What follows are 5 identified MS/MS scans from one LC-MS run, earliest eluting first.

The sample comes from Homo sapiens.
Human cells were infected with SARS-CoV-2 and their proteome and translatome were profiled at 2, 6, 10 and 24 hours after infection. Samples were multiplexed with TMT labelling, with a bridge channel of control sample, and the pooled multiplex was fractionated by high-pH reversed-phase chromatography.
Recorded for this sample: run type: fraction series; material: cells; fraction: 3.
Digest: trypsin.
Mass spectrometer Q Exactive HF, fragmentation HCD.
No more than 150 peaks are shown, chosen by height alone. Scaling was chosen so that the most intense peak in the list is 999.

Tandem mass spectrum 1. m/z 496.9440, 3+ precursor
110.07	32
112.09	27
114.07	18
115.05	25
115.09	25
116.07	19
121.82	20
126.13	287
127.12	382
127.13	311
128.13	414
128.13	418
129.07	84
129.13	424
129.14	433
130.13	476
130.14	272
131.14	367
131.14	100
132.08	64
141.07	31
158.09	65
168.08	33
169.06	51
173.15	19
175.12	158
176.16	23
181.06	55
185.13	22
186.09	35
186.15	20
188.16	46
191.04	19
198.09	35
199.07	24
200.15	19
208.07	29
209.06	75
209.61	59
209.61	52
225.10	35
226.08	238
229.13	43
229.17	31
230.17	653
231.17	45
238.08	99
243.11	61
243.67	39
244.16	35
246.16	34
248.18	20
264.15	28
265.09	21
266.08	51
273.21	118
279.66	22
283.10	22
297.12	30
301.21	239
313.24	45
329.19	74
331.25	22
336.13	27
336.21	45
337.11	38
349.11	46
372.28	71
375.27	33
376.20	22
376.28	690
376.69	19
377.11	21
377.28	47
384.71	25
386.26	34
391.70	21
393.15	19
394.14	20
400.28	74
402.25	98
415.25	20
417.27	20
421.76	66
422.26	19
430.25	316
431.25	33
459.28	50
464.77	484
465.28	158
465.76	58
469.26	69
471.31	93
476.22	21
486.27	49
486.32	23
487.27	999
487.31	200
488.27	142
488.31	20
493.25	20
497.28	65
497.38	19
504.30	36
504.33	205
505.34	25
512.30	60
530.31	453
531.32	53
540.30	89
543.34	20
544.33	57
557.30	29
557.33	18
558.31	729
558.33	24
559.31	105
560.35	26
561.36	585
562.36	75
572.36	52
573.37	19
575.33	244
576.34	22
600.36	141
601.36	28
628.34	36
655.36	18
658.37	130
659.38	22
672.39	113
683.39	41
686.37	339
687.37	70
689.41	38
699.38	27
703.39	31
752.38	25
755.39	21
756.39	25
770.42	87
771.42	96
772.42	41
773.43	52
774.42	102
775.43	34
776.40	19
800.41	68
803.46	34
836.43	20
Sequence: [+229.1629]-AEGAQNQGQK[+229.1629]
P(correct): 0.99
Formula: C56[13C]8H107N17[15N]2O21; Mass error: +0.2 ppm; Order not shown by the fragments: none
Fragment matches: {"487.27": "b3", "558.31": "b4", "376.28": "y1", "230.17": "cleaved tag", "561.36": "y3", "130.13": "tag reporter", "530.31": "a4", "129.14": "tag reporter", "129.13": "tag reporter", "128.13": "tag reporter", "128.13": "tag reporter", "127.12": "tag reporter", "131.14": "tag reporter", "686.37": "b5", "430.25": "b2", "127.13": "tag reporter", "126.13": "tag reporter", "130.14": "tag reporter", "301.21": "b1", "504.33": "y2", "487.31": "y2-NH3", "488.27": "b3 isotope", "658.37": "a5", "273.21": "a1", "672.39": "y4-NH3", "559.31": "b4 isotope", "131.14": "tag reporter", "402.25": "a2", "540.30": "b4-H2O", "129.07": "internal-GA", "562.36": "y3 isotope", "687.37": "b5 isotope", "469.26": "b3-H2O", "800.41": "b6", "158.09": "internal-QG-CO", "243.11": "internal-QN", "544.33": "y3-NH3", "531.32": "a4 isotope", "459.28": "a3", "377.28": "y1 isotope", "231.17": "cleaved tag isotope", "772.42": "a6", "689.41": "y4", "186.09": "internal-QG", "244.16": "y2-NH3²⁺", "803.46": "y5", "431.25": "b2 isotope", "505.34": "y2 isotope", "486.32": "y2-H2O", "659.38": "a5 isotope", "543.34": "y3-H2O", "488.31": "y2-NH3 isotope"}

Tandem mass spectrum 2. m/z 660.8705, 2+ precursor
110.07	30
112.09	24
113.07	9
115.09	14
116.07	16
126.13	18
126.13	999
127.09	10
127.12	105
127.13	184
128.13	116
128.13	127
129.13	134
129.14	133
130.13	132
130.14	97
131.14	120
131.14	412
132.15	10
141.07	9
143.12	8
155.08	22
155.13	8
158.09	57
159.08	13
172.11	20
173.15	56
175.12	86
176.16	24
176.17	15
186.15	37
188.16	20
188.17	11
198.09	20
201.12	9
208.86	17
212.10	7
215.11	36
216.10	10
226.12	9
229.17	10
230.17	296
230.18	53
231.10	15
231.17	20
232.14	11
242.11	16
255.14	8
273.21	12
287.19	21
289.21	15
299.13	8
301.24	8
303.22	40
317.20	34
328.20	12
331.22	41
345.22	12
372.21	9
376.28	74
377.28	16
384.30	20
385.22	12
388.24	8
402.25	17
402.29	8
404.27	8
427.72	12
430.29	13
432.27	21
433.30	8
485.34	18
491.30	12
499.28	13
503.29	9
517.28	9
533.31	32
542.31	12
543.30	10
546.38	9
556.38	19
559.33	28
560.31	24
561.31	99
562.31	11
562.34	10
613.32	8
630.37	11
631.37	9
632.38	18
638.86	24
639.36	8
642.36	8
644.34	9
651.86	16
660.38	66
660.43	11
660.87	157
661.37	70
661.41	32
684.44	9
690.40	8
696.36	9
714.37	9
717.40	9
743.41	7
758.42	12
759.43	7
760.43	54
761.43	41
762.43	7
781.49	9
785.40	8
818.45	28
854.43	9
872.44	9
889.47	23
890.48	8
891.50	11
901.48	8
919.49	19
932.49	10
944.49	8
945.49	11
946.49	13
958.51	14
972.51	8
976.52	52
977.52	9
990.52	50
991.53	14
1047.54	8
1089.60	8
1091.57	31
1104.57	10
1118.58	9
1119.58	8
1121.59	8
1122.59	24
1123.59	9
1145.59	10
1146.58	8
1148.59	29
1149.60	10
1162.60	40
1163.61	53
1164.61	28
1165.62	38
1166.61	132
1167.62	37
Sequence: [+229.1629]-TTEVTGTGLGR
P(correct): 0.99
Formula: C52[13C]4H98N15[15N]O20; Mass error: +1.3 ppm; Order not shown by the fragments: V4-T5
Fragment matches: {"126.13": "tag reporter", "131.14": "tag reporter", "230.17": "cleaved tag", "127.13": "tag reporter", "660.87": "precursor²⁺", "129.13": "tag reporter", "129.14": "tag reporter", "130.13": "tag reporter", "128.13": "tag reporter", "131.14": "tag reporter", "128.13": "tag reporter", "127.12": "tag reporter", "561.31": "b3", "130.14": "tag reporter", "175.12": "y1", "661.37": "precursor²⁺ isotope", "158.09": "y1-NH3", "760.43": "y8", "976.52": "b8", "990.52": "y10", "331.22": "b1", "303.22": "a1", "215.11": "y2-NH3", "533.31": "a3", "818.45": "b6", "112.09": "imm(R-NH3)", "560.31": "y6", "889.47": "y9", "432.27": "b2", "231.17": "cleaved tag isotope", "198.09": "internal-GTG-H2O", "919.49": "b7", "126.13": "tag reporter", "402.25": "y4", "651.86": "precursor-H2O²⁺", "991.53": "y10 isotope", "958.51": "b8-H2O", "345.22": "y3", "328.20": "y3-NH3", "385.22": "y4-NH3", "232.14": "y2", "891.50": "a7", "562.31": "b3 isotope", "132.15": "tag reporter isotope", "543.30": "b3-H2O", "216.10": "internal-GTG", "503.29": "y5", "644.34": "y7-NH3", "977.52": "b8 isotope", "1089.60": "b9", "890.48": "y9 isotope", "404.27": "a2", "972.51": "y10-H2O", "901.48": "b7-H2O", "642.36": "b4-H2O", "743.41": "b5-H2O"}

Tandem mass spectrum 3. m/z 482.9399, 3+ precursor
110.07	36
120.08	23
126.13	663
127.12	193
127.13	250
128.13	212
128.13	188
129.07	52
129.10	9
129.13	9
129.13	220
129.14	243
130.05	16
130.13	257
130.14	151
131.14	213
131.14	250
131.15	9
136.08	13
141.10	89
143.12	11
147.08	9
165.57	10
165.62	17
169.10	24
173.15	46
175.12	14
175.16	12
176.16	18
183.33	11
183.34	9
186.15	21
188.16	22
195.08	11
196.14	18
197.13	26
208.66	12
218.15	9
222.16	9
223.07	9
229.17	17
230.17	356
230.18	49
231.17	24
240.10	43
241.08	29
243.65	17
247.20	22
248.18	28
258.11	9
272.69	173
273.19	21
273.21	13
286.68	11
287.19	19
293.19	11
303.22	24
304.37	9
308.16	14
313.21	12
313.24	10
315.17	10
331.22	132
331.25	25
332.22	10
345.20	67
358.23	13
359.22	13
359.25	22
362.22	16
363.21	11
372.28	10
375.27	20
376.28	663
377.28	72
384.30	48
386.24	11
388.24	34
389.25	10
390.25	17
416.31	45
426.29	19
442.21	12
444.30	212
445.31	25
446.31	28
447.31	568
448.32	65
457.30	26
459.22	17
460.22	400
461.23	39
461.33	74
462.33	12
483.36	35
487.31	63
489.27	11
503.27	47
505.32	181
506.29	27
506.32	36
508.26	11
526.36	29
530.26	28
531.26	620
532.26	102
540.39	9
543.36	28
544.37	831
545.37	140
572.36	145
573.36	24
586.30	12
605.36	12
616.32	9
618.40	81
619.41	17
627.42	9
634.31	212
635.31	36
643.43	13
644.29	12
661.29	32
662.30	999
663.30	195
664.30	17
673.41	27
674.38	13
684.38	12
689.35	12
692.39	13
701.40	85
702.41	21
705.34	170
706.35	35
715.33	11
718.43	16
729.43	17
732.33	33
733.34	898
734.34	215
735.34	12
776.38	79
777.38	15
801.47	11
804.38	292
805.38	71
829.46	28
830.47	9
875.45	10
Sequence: [+229.1629]-DDAMAAVPAK[+229.1629]
P(correct): 0.99
Formula: C57[13C]8H109N13[15N]2O19S; Mass error: +1.7 ppm; Order not shown by the fragments: none
Fragment matches: {"662.30": "b4", "733.34": "b5", "544.37": "y3", "126.13": "tag reporter", "376.28": "y1", "531.26": "b3", "447.31": "y2", "460.22": "b2", "230.17": "cleaved tag", "804.38": "b6", "130.13": "tag reporter", "127.13": "tag reporter", "131.14": "tag reporter", "129.14": "tag reporter", "129.13": "tag reporter", "734.34": "b5 isotope", "131.14": "tag reporter", "128.13": "tag reporter", "634.31": "a4", "663.30": "b4 isotope", "127.12": "tag reporter", "128.13": "tag reporter", "272.69": "y3²⁺", "705.34": "a5", "130.14": "tag reporter", "545.37": "y3 isotope", "532.26": "b3 isotope", "141.10": "internal-PA-CO", "776.38": "a6", "377.28": "y1 isotope", "805.38": "b6 isotope", "345.20": "b1", "448.32": "y2 isotope", "503.27": "a3", "461.23": "b2 isotope", "635.31": "a4 isotope", "706.35": "a5 isotope", "526.36": "y3-H2O", "197.13": "internal-VP", "169.10": "internal-PA", "231.17": "cleaved tag isotope", "359.25": "y1-NH3", "273.19": "y3²⁺ isotope", "664.30": "b4 2nd isotope", "777.38": "a6 isotope", "643.43": "y4", "442.21": "b2-H2O", "735.34": "b5 2nd isotope", "644.29": "b4-H2O", "715.33": "b5-H2O", "129.13": "tag reporter", "131.15": "tag reporter"}

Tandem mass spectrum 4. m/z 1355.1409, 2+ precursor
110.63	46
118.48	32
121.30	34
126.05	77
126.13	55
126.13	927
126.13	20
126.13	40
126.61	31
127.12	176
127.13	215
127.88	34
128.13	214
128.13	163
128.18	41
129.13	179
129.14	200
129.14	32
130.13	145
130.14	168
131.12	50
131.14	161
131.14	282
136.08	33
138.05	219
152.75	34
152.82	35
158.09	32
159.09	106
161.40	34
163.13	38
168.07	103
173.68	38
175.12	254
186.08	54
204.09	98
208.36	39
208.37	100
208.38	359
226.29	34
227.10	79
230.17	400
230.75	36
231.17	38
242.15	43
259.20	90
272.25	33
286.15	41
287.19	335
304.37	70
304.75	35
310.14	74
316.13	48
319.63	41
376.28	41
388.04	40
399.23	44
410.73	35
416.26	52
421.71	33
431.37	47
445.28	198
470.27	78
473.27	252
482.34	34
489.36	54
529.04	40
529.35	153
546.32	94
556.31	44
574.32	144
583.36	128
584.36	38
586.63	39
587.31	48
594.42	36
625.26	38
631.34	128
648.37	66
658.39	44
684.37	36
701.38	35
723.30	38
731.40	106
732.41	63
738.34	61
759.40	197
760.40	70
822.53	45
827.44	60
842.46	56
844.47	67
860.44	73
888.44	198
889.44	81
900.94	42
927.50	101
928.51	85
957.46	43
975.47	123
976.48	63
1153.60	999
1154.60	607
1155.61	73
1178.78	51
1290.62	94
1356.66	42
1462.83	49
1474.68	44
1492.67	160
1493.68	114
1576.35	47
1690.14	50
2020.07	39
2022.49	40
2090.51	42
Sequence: [+229.1629]-GWTGQESLSDSDPEM[+15.9949]WELLQR
P(correct): 0.99
Formula: C114[13C]4H178N29[15N]O41S; Mass error: +3.0 ppm; Order not shown by the fragments: L8-D10, S11-D12, P13-M15, L19-Q20
Fragment matches: {"1153.60": "y9-CH4SO", "126.13": "tag reporter", "1154.60": "y9-CH4SO isotope", "230.17": "cleaved tag", "287.19": "b1", "131.14": "tag reporter", "175.12": "y1", "473.27": "b2", "127.13": "tag reporter", "128.13": "tag reporter", "129.14": "tag reporter", "445.28": "a2", "888.44": "b6", "759.40": "b5", "129.13": "tag reporter", "127.12": "tag reporter", "130.14": "tag reporter", "128.13": "tag reporter", "131.14": "tag reporter", "1492.67": "b12", "529.35": "y4", "130.13": "tag reporter", "574.32": "b3", "631.34": "b4", "975.47": "b7", "1493.68": "b12 isotope", "159.09": "imm(W)", "731.40": "a5", "927.50": "y7-CH4SO", "1290.62": "b10", "546.32": "a3", "259.20": "a1", "928.51": "y7-CH4SO isotope", "889.44": "b6 isotope", "1155.61": "y9-CH4SO 2nd isotope", "860.44": "a6", "760.40": "b5 isotope", "844.47": "y6", "732.41": "a5 isotope", "976.48": "b7 isotope", "827.44": "y6-NH3", "126.13": "tag reporter", "416.26": "y3", "399.23": "y3-NH3", "658.39": "y5", "556.31": "b3-H2O", "957.46": "b7-H2O", "286.15": "y2-NH3", "126.13": "tag reporter", "231.17": "cleaved tag isotope", "129.14": "tag reporter", "158.09": "y1-NH3", "126.13": "tag reporter"}

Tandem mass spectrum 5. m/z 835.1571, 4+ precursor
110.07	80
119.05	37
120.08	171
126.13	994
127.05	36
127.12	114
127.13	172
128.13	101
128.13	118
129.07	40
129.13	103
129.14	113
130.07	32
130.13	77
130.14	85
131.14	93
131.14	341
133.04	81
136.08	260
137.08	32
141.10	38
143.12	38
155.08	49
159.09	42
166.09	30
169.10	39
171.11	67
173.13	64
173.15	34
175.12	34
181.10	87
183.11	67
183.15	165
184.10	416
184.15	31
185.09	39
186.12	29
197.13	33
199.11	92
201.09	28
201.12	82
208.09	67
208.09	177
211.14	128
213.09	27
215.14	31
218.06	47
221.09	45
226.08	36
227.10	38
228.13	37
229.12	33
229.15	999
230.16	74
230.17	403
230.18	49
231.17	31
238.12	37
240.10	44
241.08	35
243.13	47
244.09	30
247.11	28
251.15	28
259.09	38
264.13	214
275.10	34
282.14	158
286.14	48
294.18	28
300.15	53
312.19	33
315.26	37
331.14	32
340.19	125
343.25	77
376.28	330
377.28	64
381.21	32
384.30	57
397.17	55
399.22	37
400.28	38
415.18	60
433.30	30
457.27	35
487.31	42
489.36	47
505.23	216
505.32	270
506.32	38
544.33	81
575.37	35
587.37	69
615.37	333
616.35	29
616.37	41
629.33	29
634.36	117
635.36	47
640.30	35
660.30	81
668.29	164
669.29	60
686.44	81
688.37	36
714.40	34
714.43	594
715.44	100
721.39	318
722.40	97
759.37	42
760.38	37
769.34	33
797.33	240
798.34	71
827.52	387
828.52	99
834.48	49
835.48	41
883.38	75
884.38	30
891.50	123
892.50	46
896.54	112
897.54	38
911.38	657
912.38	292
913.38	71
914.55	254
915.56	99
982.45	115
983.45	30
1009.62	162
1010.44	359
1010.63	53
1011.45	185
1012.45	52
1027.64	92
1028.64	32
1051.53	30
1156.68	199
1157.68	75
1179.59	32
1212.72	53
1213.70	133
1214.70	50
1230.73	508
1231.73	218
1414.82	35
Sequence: [+229.1629]-C[+57.0215]DYENVPTTVFTPLEYGAC[+57.0215]GLSEEK[+229.1629]
P(correct): 0.99
Formula: C141[13C]8H227N31[15N]2O49S2; Mass error: +1.7 ppm; Order not shown by the fragments: C1-D2, P7-Y16, G17-A18, G20-L21
Fragment matches: {"126.13": "tag reporter", "911.38": "b5", "230.17": "cleaved tag", "1010.44": "b6", "131.14": "tag reporter", "376.28": "y1", "721.39": "y4", "912.38": "b5 isotope", "505.32": "y2", "136.08": "imm(Y)", "797.33": "b4", "505.23": "b2", "1011.45": "b6 isotope", "127.13": "tag reporter", "120.08": "imm(F)", "668.29": "b3", "282.14": "internal-PTT-H2O", "340.19": "internal-PLE", "891.50": "y6", "128.13": "tag reporter", "634.36": "y3", "982.45": "a6", "127.12": "tag reporter", "129.14": "tag reporter", "129.13": "tag reporter", "128.13": "tag reporter", "722.40": "y4 isotope", "131.14": "tag reporter", "130.14": "tag reporter", "133.04": "imm(C(cam))", "130.13": "tag reporter", "883.38": "a5", "798.34": "b4 isotope", "913.38": "b5 2nd isotope", "377.28": "y1 isotope", "669.29": "b3 isotope", "300.15": "internal-PTT", "1012.45": "b6 2nd isotope", "635.36": "y3 isotope", "892.50": "y6 isotope", "487.31": "y2-H2O", "506.32": "y2 isotope", "399.22": "internal-VPTT", "640.30": "a3", "312.19": "internal-TPL", "769.34": "a4", "137.08": "imm(Y) isotope", "1179.59": "y9", "331.14": "internal-C[+57.0215]GL", "231.17": "cleaved tag isotope", "1051.53": "y7", "983.45": "a6 isotope", "884.38": "a5 isotope", "616.35": "y3-H2O", "294.18": "internal-TPL-H2O"}